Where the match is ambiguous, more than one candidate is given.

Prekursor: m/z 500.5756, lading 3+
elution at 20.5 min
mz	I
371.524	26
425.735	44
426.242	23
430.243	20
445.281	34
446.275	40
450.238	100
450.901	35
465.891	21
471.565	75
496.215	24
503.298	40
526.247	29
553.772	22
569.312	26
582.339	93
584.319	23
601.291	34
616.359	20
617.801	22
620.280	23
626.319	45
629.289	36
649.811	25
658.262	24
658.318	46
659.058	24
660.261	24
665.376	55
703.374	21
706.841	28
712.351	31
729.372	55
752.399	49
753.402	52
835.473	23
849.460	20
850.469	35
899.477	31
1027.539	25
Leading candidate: SPNC(pam)QGLM(ox)HLQGK
Estimated confidence: 0.99
Molecular formula: C61H102N20O20S2
Calculated mass: 1498.7021 Da
Intensity explained: 53%
Bond coverage: 9 of 12
Taxon: Homo sapiens
Observed mass: 1498.705 Da
Stretches of unproven order: L10-K13
Annotation:
* 445.281 = y4
* 450.238 = y8++
* 471.565 = y12+++
* 526.247 = internal M(ox)HLQ
* 582.339 = y5
* 601.291 = y10++
* 626.319 = y11-CH4SO++
* 649.811 = y11-NH3++
* 658.262 = b6
* 658.318 = y11++
* 665.376 = y6-CH4SO
* 706.841 = y12++
* 712.351 = y6-NH3
* 729.372 = y6
* 835.473 = y8-CH4SO
* 899.477 = y8
* 1027.539 = y9

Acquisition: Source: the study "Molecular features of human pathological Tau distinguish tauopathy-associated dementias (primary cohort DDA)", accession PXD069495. Taxonomy: Homo sapiens. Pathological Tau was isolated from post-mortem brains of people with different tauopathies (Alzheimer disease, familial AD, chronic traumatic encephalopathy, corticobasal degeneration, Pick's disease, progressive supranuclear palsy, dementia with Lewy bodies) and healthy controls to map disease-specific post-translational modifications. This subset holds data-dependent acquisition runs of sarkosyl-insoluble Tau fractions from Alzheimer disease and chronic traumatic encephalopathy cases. Conditions of this sample: material: cerebral cortex; clinical group: chronic traumatic encephalopathy; extract: sarkosyl-insoluble fraction. Protease for the digest: trypsin. The spectra were recorded on timsTOF Pro.